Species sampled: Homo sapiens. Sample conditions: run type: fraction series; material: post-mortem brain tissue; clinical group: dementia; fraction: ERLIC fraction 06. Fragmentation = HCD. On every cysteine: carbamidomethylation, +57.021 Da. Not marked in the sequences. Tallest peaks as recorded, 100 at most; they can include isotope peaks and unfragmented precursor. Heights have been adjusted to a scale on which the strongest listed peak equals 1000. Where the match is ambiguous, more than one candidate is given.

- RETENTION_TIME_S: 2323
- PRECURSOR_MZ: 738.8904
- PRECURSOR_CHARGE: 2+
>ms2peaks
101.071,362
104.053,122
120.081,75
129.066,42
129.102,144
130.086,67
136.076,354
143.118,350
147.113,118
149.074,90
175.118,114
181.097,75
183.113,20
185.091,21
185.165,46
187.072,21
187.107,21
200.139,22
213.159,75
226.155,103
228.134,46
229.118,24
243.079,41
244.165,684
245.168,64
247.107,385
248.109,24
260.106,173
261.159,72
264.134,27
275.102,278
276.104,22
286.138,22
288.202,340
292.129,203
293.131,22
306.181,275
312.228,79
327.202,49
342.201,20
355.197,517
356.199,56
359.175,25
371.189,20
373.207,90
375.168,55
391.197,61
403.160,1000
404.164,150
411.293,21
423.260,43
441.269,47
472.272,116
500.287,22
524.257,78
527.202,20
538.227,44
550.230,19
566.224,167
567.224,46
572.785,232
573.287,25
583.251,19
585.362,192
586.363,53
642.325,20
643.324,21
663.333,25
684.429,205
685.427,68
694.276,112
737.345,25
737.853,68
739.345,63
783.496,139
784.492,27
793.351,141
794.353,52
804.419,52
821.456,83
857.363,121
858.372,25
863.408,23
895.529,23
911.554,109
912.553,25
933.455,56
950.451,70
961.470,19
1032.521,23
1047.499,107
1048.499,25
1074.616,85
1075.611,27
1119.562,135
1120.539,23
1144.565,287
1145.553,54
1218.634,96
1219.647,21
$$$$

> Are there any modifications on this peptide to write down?
Yes, the peptide is modified: cyclisation to pyroglutamate on the N-terminus.

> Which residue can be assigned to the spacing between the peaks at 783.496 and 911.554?
gap=128.058; residue=glutamine (Q); residue mass=128.059

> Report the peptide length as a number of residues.
Length: 12 residues.

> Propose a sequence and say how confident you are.
1. (pyro)-QYQYQVVLVEPK: almost certain

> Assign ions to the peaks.
101.071 (imm(Q)); 129.102 (y1-H2O+); 130.086 (y1-NH3+); 136.076 (imm(Y)); 147.113 (y1+); 185.165 (internal-VL-CO); 200.139 (internal-QV-CO); 213.159 (internal-VL); 226.155 (y2-H2O+); 228.134 (internal-QV); 229.118 (internal-VE); 244.165 (y2+); 245.168 (y2+ iso1); 247.107 (a2+); 248.109 (a2+ iso1); 264.134 (internal-YQ-CO); 275.102 (b2+); 276.104 (b2+ iso1); 292.129 (internal-YQ); 293.131 (internal-YQ iso1); 312.228 (internal-VVL); 327.202 (internal-QVV); 342.201 (internal-LVE); 355.197 (y3-H2O+); 356.199 (y3-H2O+ iso1); 373.207 (y3+); 375.168 (a3+); 391.197 (internal-YQV); 403.160 (b3+); 404.164 (b3+ iso1); 411.293 (internal-VVLV); 441.269 (internal-VLVE); 472.272 (y4+); 538.227 (a4+); 566.224 (b4+); 567.224 (b4+ iso1); 583.251 (internal-YQYQ); 585.362 (y5+); 586.363 (y5+ iso1); 684.429 (y6+); 685.427 (y6+ iso1); 694.276 (b5+); 783.496 (y7+); 793.351 (b6+); 794.353 (b6+ iso1); 911.554 (y8+); 912.553 (y8+ iso1); 1074.616 (y9+); 1075.611 (y9+ iso1)

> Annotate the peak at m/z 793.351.
The peak at m/z 793.351 is b6+: the first 6 residues (QYQYQV), charge 1+.